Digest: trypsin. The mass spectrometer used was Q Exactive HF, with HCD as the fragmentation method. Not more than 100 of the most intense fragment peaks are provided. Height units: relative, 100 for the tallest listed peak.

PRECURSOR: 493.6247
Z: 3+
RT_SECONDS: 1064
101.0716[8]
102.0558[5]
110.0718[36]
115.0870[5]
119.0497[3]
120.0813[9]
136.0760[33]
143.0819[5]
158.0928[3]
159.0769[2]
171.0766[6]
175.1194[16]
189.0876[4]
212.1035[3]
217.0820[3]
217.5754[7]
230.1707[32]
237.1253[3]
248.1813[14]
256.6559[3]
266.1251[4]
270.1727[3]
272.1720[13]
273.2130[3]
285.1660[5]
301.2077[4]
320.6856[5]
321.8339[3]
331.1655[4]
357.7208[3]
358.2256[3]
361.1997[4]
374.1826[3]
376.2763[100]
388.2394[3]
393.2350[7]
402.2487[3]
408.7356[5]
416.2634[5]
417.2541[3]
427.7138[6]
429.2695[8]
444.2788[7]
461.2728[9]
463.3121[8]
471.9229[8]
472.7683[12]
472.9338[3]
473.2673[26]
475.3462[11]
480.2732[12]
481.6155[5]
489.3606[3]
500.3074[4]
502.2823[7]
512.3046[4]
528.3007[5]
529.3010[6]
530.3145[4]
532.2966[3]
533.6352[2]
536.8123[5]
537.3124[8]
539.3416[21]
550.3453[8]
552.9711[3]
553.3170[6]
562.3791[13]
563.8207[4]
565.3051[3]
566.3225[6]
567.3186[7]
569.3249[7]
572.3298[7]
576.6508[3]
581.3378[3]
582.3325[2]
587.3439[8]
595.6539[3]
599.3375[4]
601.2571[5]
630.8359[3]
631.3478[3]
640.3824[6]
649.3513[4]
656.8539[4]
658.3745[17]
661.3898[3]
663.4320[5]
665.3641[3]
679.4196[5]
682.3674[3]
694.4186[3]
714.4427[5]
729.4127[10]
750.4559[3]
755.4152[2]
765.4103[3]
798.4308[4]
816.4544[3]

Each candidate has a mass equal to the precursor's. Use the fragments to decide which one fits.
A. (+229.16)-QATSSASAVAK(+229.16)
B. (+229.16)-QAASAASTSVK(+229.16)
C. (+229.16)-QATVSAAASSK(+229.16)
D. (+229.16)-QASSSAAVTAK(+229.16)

B: (+229.16)-QAASAASTSVK(+229.16). Matched fragment ions of the b and y series: 4 for A, 12 for B, 6 for C and 3 for D.

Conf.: near certain, 99%
Labelled peaks:
101.0716 imm(Q)
230.1707 whole tag
331.1655 int. AAST
358.2256 b1
376.2763 y1
402.2487 y6-H2O(2+)
429.2695 b2
475.3462 y2
500.3074 b3
562.3791 y3
569.3249 b4-H2O
587.3439 b4
658.3745 b5
663.4320 y4
729.4127 b6
750.4559 y5
798.4308 b7-H2O
816.4544 b7